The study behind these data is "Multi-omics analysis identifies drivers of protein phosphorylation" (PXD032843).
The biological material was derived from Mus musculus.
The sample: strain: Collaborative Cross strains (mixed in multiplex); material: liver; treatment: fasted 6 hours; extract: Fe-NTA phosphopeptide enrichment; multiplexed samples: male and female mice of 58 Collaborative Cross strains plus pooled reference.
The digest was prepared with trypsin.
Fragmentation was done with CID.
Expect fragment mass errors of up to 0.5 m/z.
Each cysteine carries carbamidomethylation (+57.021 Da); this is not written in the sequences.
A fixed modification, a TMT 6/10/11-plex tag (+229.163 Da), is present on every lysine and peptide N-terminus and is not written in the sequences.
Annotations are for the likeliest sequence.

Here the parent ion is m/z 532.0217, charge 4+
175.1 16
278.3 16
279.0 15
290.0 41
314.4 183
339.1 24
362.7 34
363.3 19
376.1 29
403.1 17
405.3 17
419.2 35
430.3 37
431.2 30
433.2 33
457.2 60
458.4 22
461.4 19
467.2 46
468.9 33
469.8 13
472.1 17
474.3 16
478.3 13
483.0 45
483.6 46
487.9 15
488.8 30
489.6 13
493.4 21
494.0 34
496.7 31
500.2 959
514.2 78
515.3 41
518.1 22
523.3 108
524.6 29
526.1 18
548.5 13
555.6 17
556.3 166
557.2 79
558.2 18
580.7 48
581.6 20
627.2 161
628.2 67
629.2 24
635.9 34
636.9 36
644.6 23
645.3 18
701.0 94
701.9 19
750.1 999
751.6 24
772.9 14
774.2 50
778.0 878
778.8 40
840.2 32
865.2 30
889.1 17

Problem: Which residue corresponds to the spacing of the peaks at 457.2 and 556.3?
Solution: Difference 99.1, in line with valine (V) (residue mass 99.1).

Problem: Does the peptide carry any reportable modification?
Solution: Affirmative: phosphorylation on S9.

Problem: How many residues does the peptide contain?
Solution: Residues: 17.

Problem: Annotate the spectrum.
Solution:
- 290.0: y2
- 314.4: b4^2
- 457.2: b2
- 458.4: b2 isotope
- 468.9: y8^2
- 500.2: y13^3
- 556.3: b3
- 557.2: b3 isotope
- 580.7: y10^2
- 627.2: b4
- 628.2: b4 isotope
- 701.0: y13-98^2 or y12^2
- 750.1: y13^2

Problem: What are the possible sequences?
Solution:
1. VQVAPLQGS[Phospho]PPLSHDDR, highly likely, 90%
2. VQVAPLQGSPPLS[Phospho]HDDR, less likely, 10%